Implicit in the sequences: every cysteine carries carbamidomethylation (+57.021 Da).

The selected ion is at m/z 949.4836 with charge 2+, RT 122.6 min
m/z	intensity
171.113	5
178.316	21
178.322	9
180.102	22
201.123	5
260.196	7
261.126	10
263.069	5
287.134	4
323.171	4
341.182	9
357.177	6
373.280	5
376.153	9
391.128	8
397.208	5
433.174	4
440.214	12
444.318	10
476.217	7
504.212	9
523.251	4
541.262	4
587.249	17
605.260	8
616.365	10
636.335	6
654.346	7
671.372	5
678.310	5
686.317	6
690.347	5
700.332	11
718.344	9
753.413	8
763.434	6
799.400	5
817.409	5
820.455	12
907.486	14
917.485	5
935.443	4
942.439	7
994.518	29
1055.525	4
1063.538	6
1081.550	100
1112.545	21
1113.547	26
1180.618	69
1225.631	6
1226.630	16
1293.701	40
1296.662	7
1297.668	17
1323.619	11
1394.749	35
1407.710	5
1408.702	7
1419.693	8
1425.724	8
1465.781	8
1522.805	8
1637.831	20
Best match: LM(ox)DGATLVSSSGFGDALIK
P(correct): 0.99
Modifications: oxidation on M2; Formula: C82H136N20O29S; Error: +1.2 ppm; Share of listed intensity explained: 68%; Bond coverage: 15 of 18; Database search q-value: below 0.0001; Measured neutral mass: 1896.953 Da; Residues whose order the peaks leave open: L1-M2, G14-D15, I18-K19
Fragment matches:
171.113	5	unknown
178.316	21	unknown
178.322	9	unknown
180.102	22	unknown
201.123	5	unknown
260.196	7	y2
261.126	10	b2
263.069	5	internal M(ox)D
287.134	4	unknown
323.171	4	unknown
341.182	9	unknown
357.177	6	internal GDAL
373.280	5	y3
376.153	9	b3
391.128	8	internal M(ox)DGA
397.208	5	unknown
433.174	4	b4
440.214	12	b5-64
444.318	10	y4
476.217	7	a5
504.212	9	b5
523.251	4	unknown
541.262	4	b6-64
587.249	17	b6-18
605.260	8	b6
616.365	10	y6
636.335	6	unknown
654.346	7	b7-64
671.372	5	unknown
678.310	5	unknown
686.317	6	unknown
690.347	5	a7
700.332	11	b7-18
718.344	9	b7
753.413	8	b8-64
763.434	6	y7
799.400	5	b8-18
817.409	5	b8
820.455	12	y8
907.486	14	y9
917.485	5	precursor-64(2+)
935.443	4	unknown
942.439	7	unknown
994.518	29	y10
1055.525	4	unknown
1063.538	6	y11-18
1081.550	100	y11
1112.545	21	unknown
1113.547	26	unknown
1180.618	69	y12
1225.631	6	unknown
1226.630	16	unknown
1293.701	40	y13
1296.662	7	unknown
1297.668	17	unknown
1323.619	11	unknown
1394.749	35	y14
1407.710	5	unknown
1408.702	7	unknown
1419.693	8	unknown
1425.724	8	unknown
1465.781	8	y15
1522.805	8	y16
1637.831	20	y17

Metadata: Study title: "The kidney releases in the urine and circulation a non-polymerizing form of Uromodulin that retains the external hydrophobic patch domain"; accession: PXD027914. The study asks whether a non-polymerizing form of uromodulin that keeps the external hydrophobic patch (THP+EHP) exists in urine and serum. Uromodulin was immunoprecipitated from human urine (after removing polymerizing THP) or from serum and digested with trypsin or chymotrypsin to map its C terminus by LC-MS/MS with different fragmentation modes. The sample: organism: Homo sapiens; method: Orbitrap Fusion Lumos, trypsin digest, EThcD. The proteins had been digested by trypsin. Which fragmentation method? HCD.